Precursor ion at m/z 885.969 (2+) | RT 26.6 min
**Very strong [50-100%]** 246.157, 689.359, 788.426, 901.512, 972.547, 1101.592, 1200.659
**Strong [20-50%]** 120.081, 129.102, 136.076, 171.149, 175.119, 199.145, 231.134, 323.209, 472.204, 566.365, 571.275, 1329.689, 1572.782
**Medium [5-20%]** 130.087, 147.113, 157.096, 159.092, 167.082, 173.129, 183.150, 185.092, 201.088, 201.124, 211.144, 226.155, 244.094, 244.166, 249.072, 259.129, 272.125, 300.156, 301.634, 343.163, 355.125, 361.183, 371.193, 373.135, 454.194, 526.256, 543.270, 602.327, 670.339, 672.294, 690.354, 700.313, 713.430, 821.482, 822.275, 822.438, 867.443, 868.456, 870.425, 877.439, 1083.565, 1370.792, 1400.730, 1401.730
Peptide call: VVGDAEVEAIVSQLDAR
Match confidence: 0.99
Molecular formula: C75H127N21O28
Calculated monoisotopic mass: 1769.9159 Da
Measured neutral mass: 1769.923 Da
Order not shown by the fragments: G3-D4, A5-E6, Q13-L14
Assigned peaks: 1101.592 y10+; 788.426 y7+; 972.547 y9+; 901.512 y8+; 689.359 y6+; 246.157 y2+; 1200.659 y11+; 171.149 a2+; 175.119 y1+; 1572.782 y15+; 571.275 b6+; 129.102 internal VG-CO; 199.145 b2+; 373.135 internal GDAE; 343.163 internal VGDA; 300.156 internal AEV; 602.327 y5+; 1401.730 y13+ 13C; 272.125 internal VGD; 201.088 internal AE; 1400.730 y13+; 670.339 b7+; 244.094 internal GDA; 371.193 b4+; 870.425 b9+; 361.183 y3+; 157.096 internal VG

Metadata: Protease for the digest: trypsin. Instrument = Q Exactive HF; fragmentation = HCD.